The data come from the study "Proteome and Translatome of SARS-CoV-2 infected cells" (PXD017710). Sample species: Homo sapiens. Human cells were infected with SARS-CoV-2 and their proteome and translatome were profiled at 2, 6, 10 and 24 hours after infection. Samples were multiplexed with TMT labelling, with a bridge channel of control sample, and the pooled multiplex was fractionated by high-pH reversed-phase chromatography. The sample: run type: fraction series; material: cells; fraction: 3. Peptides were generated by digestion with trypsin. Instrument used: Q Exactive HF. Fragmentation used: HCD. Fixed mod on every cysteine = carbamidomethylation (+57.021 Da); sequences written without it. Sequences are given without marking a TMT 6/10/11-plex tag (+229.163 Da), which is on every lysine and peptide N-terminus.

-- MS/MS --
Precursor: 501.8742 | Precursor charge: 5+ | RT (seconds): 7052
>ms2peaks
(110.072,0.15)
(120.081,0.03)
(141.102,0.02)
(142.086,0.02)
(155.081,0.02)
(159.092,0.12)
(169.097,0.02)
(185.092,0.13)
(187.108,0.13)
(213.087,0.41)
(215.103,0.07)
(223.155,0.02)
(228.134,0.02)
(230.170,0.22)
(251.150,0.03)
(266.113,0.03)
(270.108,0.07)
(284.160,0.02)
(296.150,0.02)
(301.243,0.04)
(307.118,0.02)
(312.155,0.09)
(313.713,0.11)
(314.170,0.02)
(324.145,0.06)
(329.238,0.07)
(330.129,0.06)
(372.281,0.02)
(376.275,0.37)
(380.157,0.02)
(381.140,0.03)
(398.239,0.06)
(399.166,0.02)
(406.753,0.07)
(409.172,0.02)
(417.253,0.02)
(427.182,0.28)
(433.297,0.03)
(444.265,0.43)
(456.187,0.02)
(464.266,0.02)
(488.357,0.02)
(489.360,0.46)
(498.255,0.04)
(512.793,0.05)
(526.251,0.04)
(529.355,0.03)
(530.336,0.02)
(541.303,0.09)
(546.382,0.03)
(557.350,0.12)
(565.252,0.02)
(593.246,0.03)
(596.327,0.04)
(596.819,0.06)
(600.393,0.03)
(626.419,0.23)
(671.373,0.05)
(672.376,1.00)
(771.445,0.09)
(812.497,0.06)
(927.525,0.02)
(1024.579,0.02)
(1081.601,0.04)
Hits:
* VDIDVPDVDVQGPDWHLK, very high, 99%
Molecular formula: C108[13C]8H179N25[15N]2O34; Precursor mass error: +1.2 ppm; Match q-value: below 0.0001; Protein match: Neuroblast differentiation-associated protein AHNAK (AHNAK, Q09666); Measured neutral mass: 2504.335 Da
Fragment matches: y1 (376.275), y2 (489.360), y3 (626.419), y3++ (313.713), y4 (812.497), y4++ (406.753), y5 (927.525), y5++ (464.266), y6 (1024.579), y6++ (512.793), y7 (1081.601), y7++ (541.303), b1 (329.238), b2 (444.265), b3 (557.350), b4 (672.376), b5 (771.445), y4-NH3++ (398.239), y8-H2O++ (596.327), y8-NH3++ (596.819), a1 (301.243), a3 (529.355), int(GP) (155.081), int(PD-CO) (185.092), int(DV-CO) (187.108), int(PD) (213.087), int(DV) (215.103), int(HL-CO) (223.155), int(VQ) (228.134), int(HL) (251.150), int(GPD) (270.108), int(WH-CO) (296.150), int(DVP) (312.155), int(VDV) (314.170), int(WH) (324.145), int(DVD) (330.129), int(PDW) (399.166), int(DVPD) (427.182), int(GPDW) (456.187), int(PDVDV) (526.251), imm(H) (110.072), imm(W) (159.092), tag ion (230.170)